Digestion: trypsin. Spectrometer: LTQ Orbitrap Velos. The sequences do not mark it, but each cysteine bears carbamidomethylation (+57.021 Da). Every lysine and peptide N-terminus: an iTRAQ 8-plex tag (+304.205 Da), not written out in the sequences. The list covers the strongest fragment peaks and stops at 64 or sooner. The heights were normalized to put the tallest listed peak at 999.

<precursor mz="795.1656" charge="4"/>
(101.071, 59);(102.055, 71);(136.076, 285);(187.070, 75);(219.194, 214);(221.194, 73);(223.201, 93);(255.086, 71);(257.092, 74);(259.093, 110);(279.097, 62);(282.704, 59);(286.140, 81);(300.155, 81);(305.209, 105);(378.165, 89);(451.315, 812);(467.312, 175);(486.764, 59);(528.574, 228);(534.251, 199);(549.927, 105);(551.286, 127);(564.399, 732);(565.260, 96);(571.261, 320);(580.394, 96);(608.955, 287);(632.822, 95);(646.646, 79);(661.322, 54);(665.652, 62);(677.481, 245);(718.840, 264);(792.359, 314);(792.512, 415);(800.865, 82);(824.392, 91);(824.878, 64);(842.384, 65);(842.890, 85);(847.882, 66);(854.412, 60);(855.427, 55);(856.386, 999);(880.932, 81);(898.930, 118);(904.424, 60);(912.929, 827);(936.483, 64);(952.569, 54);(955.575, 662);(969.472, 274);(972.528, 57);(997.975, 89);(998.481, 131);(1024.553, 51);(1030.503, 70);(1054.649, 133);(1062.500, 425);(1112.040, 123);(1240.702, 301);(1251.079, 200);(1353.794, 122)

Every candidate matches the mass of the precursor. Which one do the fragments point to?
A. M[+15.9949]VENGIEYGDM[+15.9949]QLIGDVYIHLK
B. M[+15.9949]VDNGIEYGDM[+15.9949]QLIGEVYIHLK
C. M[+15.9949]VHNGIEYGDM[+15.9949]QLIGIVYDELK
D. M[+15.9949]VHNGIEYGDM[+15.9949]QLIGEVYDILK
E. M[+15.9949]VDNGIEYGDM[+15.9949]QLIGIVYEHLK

(D)
The b and y ion matches total 3 for A, 3 for B, 16 for C, 23 for D and 3 for E.

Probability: 99%
Ion assignments: 856.386: b12++, 912.929: b13++, 451.315: y1, 564.399: y2, 955.575: y5, 1062.500: b16++, 792.512: y4, 792.359: b11++, 1240.702: y8, 136.076: imm(Y), 969.472: b14++, 718.840: b10++, 677.481: y3, 1251.079: b19++, 1054.649: y6, 998.481: b15++ M+1, 551.286: b7++, 1112.040: b17++, 1353.794: y9, 305.209: whole tag, 632.822: b8++, 997.975: b15++, 378.165: internal-VYD, 286.140: internal-GEV, 300.155: internal-GIE, 187.070: internal-GE, 102.055: imm(E), 847.882: b12-NH3++, 279.097: internal-YD, 904.424: b13-NH3++, 101.071: imm(Q), 282.704: y2++, 486.764: b6++, 972.528: b6, 661.322: b9++